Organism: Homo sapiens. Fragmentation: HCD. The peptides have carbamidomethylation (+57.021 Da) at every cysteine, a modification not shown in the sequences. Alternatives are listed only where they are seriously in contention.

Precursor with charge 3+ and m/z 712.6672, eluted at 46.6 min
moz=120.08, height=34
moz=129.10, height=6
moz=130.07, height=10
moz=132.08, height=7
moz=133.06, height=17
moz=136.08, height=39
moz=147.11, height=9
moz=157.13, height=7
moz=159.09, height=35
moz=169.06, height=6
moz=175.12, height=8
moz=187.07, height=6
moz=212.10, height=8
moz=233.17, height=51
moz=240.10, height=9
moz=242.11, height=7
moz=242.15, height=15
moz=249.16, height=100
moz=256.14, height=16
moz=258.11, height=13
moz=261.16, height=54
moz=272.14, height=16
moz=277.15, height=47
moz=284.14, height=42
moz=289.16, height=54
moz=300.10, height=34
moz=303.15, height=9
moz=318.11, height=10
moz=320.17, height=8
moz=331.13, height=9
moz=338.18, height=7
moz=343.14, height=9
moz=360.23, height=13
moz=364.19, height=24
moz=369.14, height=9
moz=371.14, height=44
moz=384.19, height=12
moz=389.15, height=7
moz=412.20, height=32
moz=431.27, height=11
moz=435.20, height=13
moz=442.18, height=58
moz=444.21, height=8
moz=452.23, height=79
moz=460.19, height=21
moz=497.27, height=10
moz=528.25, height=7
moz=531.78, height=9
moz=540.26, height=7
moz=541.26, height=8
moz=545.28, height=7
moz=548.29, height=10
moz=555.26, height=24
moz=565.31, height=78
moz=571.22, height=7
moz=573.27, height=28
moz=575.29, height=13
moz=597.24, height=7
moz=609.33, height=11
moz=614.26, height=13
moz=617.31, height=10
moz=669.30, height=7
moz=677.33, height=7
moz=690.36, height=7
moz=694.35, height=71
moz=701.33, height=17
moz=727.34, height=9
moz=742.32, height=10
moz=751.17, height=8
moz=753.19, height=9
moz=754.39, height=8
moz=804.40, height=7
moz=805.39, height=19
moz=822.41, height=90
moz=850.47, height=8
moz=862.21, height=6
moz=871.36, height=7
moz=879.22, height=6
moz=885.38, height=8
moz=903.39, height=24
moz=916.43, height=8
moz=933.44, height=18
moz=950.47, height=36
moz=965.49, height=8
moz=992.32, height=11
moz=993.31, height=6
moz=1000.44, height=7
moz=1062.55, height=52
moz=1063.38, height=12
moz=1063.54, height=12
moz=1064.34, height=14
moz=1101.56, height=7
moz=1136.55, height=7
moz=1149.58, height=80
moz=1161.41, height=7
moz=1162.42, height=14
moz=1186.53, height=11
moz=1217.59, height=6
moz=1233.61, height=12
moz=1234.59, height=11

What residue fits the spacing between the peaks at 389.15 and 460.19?
Peak-to-peak difference 71.04; matches alanine (A), residue mass 71.04.

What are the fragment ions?
- 133.06: y1 +N
- 289.16: y2 +R
- 452.23: y3 +Y
- 565.31: y4 +L
- 694.35: y5 +E
- 822.41: y6 +Q
- 950.47: y7 +Q
- 1136.55: y8 +W
- 1233.61: y9 +P
- 617.31: y9 2+
- 187.07: b2 +EG
- 318.11: b3 +M
- 389.15: b4 +A
- 460.19: b5 +A
- 573.27: b6 +L
- 701.33: b7 +Q
- 903.39: b9 +SD
- 1000.44: b10 +P
- 272.14: y2-NH3
- 435.20: y3-NH3
- 548.29: y4-NH3
- 677.33: y5-NH3
- 804.40: y6-H2O
- 805.39: y6-NH3
- 933.44: y7-NH3
- 169.06: b2-H2O
- 300.10: b3-H2O
- 371.14: b4-H2O
- 442.18: b5-H2O
- 555.26: b6-H2O
- 885.38: b9-H2O
- 545.28: a6
- 240.10: internal QE-H2O
- 242.15: internal LQ
- 249.16: internal LY-CO
- 256.14: internal PW-CO
- 258.11: internal QE
- 277.15: internal LY
- 284.14: internal PW
- 320.17: internal YR
- 331.13: internal QSD
- 412.20: internal PWQ
- 540.26: internal PWQQ
- 669.30: internal PWQQE
- 136.08: imm Y
- 159.09: imm W

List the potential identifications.
EGMAALQSDPWQQELYRN
Est. probability: 99%

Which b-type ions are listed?
b2, b3, b4, b5, b6, b7, b9 and b10.

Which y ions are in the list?
y1, y2, y3, y4, y5, y6, y7, y8 and y9.

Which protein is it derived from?
Very long-chain specific acyl-CoA dehydrogenase, mitochondrial (ACADVL, P49748), residues 616 to 633.